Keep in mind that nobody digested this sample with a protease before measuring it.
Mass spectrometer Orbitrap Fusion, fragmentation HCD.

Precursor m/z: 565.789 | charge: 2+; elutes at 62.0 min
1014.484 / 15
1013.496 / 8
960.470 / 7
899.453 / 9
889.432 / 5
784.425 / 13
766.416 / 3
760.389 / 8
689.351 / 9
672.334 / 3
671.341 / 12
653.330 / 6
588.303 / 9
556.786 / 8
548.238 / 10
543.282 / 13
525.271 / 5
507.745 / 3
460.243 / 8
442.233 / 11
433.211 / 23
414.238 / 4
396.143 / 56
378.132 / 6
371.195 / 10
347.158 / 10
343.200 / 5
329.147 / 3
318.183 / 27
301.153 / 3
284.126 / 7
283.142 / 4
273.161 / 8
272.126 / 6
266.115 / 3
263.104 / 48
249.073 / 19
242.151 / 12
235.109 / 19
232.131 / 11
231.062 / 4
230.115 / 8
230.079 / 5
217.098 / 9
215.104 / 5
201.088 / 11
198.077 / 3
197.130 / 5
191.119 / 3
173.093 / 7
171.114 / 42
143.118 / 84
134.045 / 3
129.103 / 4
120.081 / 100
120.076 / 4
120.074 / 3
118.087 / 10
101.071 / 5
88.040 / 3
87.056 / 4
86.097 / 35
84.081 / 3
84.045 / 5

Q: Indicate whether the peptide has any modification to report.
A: No, none.

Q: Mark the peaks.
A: 84.045 Imm-E-H2O, 86.097 Imm-L/I, 87.056 Imm-N, 88.040 Imm-D, 101.071 Imm-Q, 118.087 y1, 143.118 a2, 171.114 b2, 173.093 internal AT, 201.088 internal AE, 215.104 y2-NH3, 230.079 internal DN, 230.115 internal TQ, 232.131 y2, 242.151 b3, 272.126 internal AEA, 283.142 internal ATQ-H2O, 301.153 internal ATQ, 329.147 y3-H2O, 343.200 a4, 347.158 y3, 371.195 b4, 414.238 a5, 442.233 b5, 460.243 y4, 525.271 b6-H2O, 543.282 b6, 556.786 prec-H2O^2, 588.303 y5, 653.330 b7-H2O, 671.341 b7, 689.351 y6, 760.389 y7, 766.416 b8-H2O, 784.425 b8, 889.432 y8, 899.453 b9, 960.470 y9, 1013.496 b10

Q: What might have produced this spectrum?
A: GIAEATQIDNV
Confidence in the match: 0.99
Also possible: none in contention

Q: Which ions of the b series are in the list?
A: b2, b3, b4, b5, b6, b7, b8, b9 and b10.

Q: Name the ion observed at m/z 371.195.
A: m/z 371.195 is due to b4, that is, the first 4 residues (GIAE), charge 1+.

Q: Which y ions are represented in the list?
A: y1, y2, y3, y4, y5, y6, y7, y8 and y9.